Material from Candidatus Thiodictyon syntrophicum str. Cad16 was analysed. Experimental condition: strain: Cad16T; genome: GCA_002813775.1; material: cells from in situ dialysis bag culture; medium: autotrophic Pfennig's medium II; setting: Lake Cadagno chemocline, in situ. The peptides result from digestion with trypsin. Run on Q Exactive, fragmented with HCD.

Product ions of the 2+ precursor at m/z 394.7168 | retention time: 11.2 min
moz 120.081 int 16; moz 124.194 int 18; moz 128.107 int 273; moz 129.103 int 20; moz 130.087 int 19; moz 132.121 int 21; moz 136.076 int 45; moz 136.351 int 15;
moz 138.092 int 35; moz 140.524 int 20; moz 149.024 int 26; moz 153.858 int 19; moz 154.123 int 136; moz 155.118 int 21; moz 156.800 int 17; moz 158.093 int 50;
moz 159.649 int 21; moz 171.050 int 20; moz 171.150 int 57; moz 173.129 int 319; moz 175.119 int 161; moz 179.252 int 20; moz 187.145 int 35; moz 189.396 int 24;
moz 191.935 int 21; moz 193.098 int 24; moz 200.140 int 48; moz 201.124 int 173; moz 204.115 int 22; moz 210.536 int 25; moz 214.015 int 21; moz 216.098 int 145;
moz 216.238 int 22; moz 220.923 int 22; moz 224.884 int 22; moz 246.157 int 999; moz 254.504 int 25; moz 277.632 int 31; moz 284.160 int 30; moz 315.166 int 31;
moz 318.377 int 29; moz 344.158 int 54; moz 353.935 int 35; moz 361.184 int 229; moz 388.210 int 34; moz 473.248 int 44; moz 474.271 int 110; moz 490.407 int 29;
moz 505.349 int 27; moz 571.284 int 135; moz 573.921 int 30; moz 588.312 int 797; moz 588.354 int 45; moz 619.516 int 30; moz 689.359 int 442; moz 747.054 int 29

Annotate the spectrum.
  175.12 y1 +R
  246.16 y2 +A
  361.18 y3 +D
  474.27 y4 +I
  588.31 y5 +N
  689.36 y6 +T
  201.12 b2 +VT
  315.17 b3 +N
  158.09 y1-NH3
  344.16 y3-NH3
  571.28 y5-NH3
  173.13 a2
  216.10 int TN

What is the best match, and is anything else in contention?
VTNIDAR (near certain, 99%)

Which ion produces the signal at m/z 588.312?
m/z 588.312 = y5; the last 5 residues (NIDAR), charge 1+.